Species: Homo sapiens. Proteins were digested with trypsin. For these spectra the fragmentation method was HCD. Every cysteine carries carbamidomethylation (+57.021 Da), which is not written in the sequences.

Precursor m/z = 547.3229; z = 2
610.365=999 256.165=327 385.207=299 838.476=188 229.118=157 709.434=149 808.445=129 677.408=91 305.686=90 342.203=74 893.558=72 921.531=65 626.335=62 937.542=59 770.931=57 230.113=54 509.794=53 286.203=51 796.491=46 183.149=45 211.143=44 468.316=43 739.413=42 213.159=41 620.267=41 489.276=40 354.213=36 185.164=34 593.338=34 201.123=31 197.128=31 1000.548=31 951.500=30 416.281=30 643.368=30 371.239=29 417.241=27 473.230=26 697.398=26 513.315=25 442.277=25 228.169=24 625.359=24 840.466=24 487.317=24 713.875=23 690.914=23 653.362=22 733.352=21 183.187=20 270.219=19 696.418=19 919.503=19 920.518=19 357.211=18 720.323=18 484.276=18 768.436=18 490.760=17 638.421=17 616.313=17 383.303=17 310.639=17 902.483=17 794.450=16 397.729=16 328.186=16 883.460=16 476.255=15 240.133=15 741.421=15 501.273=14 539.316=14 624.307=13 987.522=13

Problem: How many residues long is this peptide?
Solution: Peptide length = 10 residues.

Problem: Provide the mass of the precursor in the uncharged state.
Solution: In daltons, 1092.631, from (m/z − 1.00728) × 2.

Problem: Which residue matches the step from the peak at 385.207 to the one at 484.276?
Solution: Observed 99.069, residue mass 99.068, matched to valine (V).

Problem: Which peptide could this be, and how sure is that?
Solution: [Carbamyl]-LVEVPAAPVR [99%]

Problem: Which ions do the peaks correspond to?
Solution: 197.13 -> internal VP; 201.12 -> internal VE-CO; 228.17 -> a2; 229.12 -> internal VE; 240.13 -> internal PAA; 256.17 -> b2; 305.69 -> y6++; 328.19 -> internal VEV; 354.21 -> y3-NH3; 357.21 -> a3; 371.24 -> y3; 385.21 -> b3; 442.28 -> y4; 484.28 -> b4; 513.32 -> y5; 593.34 -> y6-NH3; 610.37 -> y6; 709.43 -> y7; 838.48 -> y8; 920.52 -> y9-NH3; 937.54 -> y9

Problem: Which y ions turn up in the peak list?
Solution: y3, y4, y5, y6, y7, y8 and y9.

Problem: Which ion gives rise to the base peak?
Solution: What appears at m/z 610.365 is y6, namely the last 6 residues (PAAPVR), charge 1+.

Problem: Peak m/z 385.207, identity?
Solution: At m/z 385.207 the ion is b3, which denotes the first 3 residues (LVE), charge 1+.